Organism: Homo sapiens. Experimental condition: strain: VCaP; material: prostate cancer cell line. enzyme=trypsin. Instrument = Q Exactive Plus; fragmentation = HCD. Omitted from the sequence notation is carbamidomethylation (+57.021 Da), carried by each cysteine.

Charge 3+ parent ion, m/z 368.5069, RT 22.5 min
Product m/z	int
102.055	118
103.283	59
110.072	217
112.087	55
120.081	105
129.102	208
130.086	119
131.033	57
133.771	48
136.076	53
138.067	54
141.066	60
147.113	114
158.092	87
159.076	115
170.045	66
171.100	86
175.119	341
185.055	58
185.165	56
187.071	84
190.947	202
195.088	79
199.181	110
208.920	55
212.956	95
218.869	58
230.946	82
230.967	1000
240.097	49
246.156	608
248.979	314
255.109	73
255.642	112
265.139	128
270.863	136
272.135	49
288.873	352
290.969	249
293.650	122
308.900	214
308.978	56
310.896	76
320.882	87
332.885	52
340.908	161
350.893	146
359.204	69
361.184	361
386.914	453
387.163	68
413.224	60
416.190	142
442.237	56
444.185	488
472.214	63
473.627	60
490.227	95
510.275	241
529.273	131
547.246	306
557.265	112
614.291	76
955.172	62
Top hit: DRDGLGEDAR (0.99)
Molecular formula: C42H70N16O19
Backbone bonds with an ion: 8 of 9
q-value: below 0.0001
Protein match: Peroxisomal ATPase PEX6 (PEX6, Q13608)
Location: 537-546
Marked peaks: {"Imm-E": 102.06, "Imm-R-NH3": 112.09, "y(1)-NH3": 158.09, "y(1)": 175.12, "y(2)": 246.16, "b(2)-NH3": 255.11, "b(2)": 272.14, "y(3)": 361.18, "b(3)": 387.16, "a(4)": 416.19, "b(4)": 444.19, "y(4)-H2O": 472.21, "y(4)": 490.23, "a(5)": 529.27, "y(5)": 547.25, "b(5)": 557.27, "b(6)": 614.29}